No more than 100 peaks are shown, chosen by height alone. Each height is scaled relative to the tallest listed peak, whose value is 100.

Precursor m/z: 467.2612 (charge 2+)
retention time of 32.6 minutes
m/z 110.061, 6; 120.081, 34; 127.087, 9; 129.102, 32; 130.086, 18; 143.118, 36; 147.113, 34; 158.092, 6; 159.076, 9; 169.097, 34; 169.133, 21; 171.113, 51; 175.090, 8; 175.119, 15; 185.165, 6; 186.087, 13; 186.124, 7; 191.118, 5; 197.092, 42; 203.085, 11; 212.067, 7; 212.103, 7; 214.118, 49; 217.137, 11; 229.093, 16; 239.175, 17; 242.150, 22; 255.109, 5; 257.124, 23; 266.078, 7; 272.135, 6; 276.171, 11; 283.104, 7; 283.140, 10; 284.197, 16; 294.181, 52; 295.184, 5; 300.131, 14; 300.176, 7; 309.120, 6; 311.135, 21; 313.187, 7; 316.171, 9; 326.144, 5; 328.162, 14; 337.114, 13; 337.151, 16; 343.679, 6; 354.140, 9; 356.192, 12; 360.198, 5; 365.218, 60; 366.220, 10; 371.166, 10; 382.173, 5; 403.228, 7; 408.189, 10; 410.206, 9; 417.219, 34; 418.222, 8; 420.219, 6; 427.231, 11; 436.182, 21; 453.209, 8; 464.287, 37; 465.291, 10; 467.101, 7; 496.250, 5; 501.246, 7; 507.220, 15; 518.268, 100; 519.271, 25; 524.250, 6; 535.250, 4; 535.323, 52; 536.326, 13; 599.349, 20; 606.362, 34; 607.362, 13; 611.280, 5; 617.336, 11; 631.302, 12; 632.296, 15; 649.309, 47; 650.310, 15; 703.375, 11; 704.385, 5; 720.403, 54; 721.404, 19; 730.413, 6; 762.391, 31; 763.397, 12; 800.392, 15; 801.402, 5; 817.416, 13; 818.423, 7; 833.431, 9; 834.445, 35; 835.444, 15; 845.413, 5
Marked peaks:
147.113	y1
294.181	y2
365.218	y3
464.287	y4
535.323	y5
606.362	y6
720.403	y7
834.445	y8
214.118	b2
328.162	b3
129.102	y1-H2O
130.086	y1-NH3
276.171	y2-H2O
703.375	y7-NH3
817.416	y8-NH3
197.092	b2-NH3
311.135	b3-NH3
382.173	b4-NH3
453.209	b5-NH3
186.124	a2
242.150	AAV internal
257.124	NAA internal
300.131	NNA internal
313.187	AAVA internal
356.192	NAAV internal
371.166	NNAA internal
120.081	imm F
295.184	y2 iso1
366.220	y3 iso1
465.291	y4 iso1
536.326	y5 iso1
607.362	y6 iso1
704.385	y7-NH3 iso1
721.404	y7 iso1
818.423	y8-NH3 iso1
835.444	y8 iso1
Peptide: VNNAAVAFK
Estimated confidence: 99%
Chemical formula: C42H68N12O12 | Theoretical neutral mass: 932.5080 Da | Matched intensity: 47% | Backbone bonds with an ion: 8 of 8 | From protein: Carbonyl reductase [NADPH] 3 (CBR3, O75828) | Species: Homo sapiens | Residues whose order the peaks leave open: none

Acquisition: The sample originates from Homo sapiens. The fragments were produced by HCD.